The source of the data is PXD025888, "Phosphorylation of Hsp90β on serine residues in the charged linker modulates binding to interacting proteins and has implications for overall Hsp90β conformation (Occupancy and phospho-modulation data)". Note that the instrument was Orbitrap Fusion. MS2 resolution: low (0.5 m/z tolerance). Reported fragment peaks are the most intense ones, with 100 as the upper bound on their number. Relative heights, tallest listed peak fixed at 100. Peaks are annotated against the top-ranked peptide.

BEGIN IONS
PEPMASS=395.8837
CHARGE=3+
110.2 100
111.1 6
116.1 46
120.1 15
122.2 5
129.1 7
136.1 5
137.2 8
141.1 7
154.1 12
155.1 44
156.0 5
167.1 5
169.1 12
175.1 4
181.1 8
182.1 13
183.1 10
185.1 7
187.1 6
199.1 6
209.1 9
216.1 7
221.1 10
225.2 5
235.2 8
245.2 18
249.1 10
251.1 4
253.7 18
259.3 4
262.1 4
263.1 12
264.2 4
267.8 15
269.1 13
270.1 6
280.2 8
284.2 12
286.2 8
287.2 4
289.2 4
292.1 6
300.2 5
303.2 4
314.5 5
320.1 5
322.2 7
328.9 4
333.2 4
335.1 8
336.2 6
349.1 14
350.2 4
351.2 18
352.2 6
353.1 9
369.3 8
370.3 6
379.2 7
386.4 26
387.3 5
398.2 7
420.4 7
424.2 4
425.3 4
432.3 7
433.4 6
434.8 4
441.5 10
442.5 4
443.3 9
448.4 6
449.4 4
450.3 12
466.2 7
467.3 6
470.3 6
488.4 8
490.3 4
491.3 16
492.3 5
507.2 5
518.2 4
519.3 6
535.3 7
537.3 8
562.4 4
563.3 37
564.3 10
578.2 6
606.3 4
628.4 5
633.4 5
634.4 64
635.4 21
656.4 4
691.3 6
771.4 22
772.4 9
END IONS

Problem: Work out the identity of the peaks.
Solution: {"116.1": "y1 +P", "187.1": "y2 +A", "284.2": "y3 +P", "450.3": "y4 +R[Label:13C(6)15N(4)]", "563.3": "y5 +L", "634.4": "y6 +A", "771.4": "y7 +H", "386.4": "y7 2+", "169.1": "y2-H2O", "182.1": "b2-H2O", "269.1": "b3-H2O", "267.8": "b5-H2O 2+", "491.3": "b9-H2O 2+", "110.2": "imm(H)", "564.3": "y5 isotope", "635.4": "y6 isotope", "772.4": "y7 isotope"}

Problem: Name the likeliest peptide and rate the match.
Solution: {"QASQHALR[Label:13C(6)15N(4)]PAP": 0.99}

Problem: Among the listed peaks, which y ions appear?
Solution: y1, y2, y3, y4, y5, y6 and y7.

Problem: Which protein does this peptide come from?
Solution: Protein unc-13 homolog D (UNC13D, Q70J99), residues 1080 to 1090.